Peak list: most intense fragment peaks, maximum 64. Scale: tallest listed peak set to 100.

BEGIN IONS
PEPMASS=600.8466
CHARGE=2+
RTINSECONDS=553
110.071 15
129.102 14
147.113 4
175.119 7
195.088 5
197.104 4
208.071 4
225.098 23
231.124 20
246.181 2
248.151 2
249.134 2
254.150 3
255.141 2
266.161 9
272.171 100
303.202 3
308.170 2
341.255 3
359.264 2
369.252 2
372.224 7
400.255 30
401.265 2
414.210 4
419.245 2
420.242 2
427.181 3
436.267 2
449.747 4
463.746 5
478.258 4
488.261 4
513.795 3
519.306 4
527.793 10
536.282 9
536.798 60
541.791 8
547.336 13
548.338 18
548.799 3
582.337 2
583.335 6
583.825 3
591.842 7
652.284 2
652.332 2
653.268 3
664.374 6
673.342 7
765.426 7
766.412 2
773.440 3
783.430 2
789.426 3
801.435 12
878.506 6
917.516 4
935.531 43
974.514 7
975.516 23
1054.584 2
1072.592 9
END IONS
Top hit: KHGLLDHPGVK
Estimated confidence: 99%
Modifications: none; Elemental formula: C54H89N17O14; Monoisotopic mass: 1199.6775 Da; Cleavages seen: 9 of 10; Source protein: Redoxin domain protein (Amuc_0260, B2UMF4); Residues: 455-465; Taxon: Akkermansia muciniphila; Precursor neutral mass: 1199.679 Da; Order taken from the database: L5-D6
Ion assignments:
m/z 147.113: y1 +K
m/z 246.181: y2 +V
m/z 303.202: y3 +G
m/z 400.255: y4 +P
m/z 765.426: y7 +LDH
m/z 878.506: y8 +L
m/z 935.531: y9 +G
m/z 1072.592: y10 +H
m/z 536.798: y10(2+)
m/z 266.161: b2 +KH
m/z 436.267: b4 +GL
m/z 664.374: b6 +LD
m/z 801.435: b7 +H
m/z 449.747: b8(2+) +P
m/z 478.258: b9(2+) +G
m/z 1054.584: b10 +V
m/z 527.793: b10(2+)
m/z 129.102: y1-H2O
m/z 917.516: y9-H2O
m/z 248.151: b2-H2O
m/z 249.134: b2-NH3
m/z 419.245: b4-NH3
m/z 783.430: b7-H2O
m/z 773.440: a7
m/z 591.842: precursor-H2O(2+)
m/z 195.088: internal-HG
m/z 254.150: internal-PGV
m/z 308.170: internal-HGL
m/z 110.071: imm(H)

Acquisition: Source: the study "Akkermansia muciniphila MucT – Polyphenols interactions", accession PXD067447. The sample is from Akkermansia muciniphila ATCC BAA-835. Sample conditions: strain: MucT (ATCC BAA-835); material: cells; medium: basal medium; treatment: vehicle control; time: 12 h. Digestion enzyme: trypsin. Instrument: Orbitrap Exploris 480, HCD.